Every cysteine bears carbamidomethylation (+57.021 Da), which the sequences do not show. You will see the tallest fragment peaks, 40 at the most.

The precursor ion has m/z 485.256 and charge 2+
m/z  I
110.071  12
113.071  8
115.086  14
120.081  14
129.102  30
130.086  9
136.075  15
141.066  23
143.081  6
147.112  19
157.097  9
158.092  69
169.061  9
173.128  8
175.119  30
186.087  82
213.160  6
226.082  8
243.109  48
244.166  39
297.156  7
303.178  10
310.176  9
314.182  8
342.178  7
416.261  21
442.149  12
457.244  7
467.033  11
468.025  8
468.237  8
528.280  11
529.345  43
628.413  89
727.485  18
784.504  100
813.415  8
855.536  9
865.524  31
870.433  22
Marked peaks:
147.11 y1+ +K
310.18 y2+ +Y
457.24 y3+ +F
528.28 y4+ +A
314.18 y5++ +V
813.42 y7+ +DA
870.43 y8+ +G
157.10 b2+ +VG
130.09 y1-NH3+
129.10 a2+
120.08 imm F
136.08 imm Y
Potential peptides:
* VGDAVAFYK, probability 99%
Matched intensity: 18% | Cleavages seen: 7 of 8 | Neutral mass: 968.497 Da | Residues whose order the peaks leave open: D3-A4

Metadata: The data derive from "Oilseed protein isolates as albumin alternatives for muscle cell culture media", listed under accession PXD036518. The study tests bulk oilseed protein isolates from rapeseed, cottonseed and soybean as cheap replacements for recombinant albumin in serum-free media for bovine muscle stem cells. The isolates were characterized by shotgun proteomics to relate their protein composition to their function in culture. Conditions of this sample: organism: Brassica napus; material: rapeseed protein isolate; extract: alkaline extraction, acid precipitation, soluble at pH 7.2, ultrafiltration 3 kDa. Digestion of the proteins employed trypsin. Tandem mass spectra were obtained on Orbitrap Exploris 480 by means of HCD fragmentation.